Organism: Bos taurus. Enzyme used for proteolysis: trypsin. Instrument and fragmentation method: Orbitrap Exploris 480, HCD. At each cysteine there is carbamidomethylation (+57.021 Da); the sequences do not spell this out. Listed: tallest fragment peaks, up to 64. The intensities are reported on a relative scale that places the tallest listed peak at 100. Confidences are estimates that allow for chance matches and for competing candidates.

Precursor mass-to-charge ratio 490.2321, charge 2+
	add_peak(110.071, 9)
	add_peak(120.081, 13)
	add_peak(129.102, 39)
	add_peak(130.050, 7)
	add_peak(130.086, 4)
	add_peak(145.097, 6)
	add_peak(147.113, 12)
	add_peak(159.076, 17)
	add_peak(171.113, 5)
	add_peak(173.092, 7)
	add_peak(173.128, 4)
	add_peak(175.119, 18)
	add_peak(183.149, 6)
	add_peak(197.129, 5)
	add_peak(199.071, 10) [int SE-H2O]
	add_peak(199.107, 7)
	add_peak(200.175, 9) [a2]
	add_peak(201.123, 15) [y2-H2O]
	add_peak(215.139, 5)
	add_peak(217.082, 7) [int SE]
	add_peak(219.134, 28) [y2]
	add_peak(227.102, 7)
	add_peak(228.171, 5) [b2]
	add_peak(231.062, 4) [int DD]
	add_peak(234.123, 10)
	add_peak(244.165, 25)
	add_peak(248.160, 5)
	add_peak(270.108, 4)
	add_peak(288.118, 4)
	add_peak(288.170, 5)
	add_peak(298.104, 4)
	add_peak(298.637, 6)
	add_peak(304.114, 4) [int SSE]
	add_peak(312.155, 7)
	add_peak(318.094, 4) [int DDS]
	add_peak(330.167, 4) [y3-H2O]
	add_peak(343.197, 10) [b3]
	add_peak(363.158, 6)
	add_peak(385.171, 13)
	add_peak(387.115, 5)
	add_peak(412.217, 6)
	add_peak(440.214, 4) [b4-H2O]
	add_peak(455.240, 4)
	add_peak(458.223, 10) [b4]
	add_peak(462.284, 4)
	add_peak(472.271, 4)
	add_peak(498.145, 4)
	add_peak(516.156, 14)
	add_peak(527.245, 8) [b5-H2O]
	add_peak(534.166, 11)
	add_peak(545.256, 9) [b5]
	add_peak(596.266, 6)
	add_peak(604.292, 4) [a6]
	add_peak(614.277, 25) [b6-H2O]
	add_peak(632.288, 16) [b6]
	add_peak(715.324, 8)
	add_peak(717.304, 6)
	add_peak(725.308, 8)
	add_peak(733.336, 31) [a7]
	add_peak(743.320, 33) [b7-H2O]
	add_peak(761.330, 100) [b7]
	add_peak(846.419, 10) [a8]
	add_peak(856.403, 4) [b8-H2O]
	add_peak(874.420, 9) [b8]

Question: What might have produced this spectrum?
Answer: KVDDSSELS, near certain

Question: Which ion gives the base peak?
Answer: At m/z 761.330: b7, corresponding to the first 7 residues (KVDDSSE), charge 1+.

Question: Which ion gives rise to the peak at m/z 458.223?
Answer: Peak at m/z 458.223, assigned b4: the first 4 residues (KVDD), charge 1+.

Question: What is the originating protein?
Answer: Long-wave-sensitive opsin 1 (OPN1LW, Q9BGI7), residues 340 to 348.